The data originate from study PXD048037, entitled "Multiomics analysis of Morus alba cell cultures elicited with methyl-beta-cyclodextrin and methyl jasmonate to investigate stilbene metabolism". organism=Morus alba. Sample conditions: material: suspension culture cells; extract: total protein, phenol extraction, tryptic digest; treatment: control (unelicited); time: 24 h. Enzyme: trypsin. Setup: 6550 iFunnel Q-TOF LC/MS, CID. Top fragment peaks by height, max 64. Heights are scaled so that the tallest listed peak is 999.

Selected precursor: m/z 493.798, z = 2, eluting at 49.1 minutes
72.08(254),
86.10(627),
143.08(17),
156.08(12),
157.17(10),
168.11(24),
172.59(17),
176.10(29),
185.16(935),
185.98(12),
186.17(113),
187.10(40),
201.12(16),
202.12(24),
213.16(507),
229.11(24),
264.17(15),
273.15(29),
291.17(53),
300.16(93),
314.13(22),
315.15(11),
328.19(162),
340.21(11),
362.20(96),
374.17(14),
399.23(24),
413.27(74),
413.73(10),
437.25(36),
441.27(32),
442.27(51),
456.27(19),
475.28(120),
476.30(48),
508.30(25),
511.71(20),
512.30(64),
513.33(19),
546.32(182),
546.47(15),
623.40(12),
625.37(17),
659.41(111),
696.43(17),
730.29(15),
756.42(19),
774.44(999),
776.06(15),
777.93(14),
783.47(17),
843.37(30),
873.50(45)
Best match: LVDLALASGK
Confidence: 99%
Elemental formula: C44H79N11O14 | Cleavages seen: 8 of 9 | Measured neutral mass: 985.581 Da | Order not fixed by the main ion series: G9-K10
What each peak is: {"immonium V": 72.08, "immonium L/I": 86.10, "a2": 185.16, "b2": 213.16, "y3-H2O": 273.15, "y3": 291.17, "DLA internal": 300.16, "b3": 328.19, "y4": 362.20, "VDLA internal": 399.23, "y9^2": 437.25, "b4": 441.27, "y5": 475.28, "b5": 512.30, "y6": 546.32, "y7": 659.41, "b7": 696.43, "y8-H2O": 756.42, "y8": 774.44, "b8": 783.47, "y9": 873.50}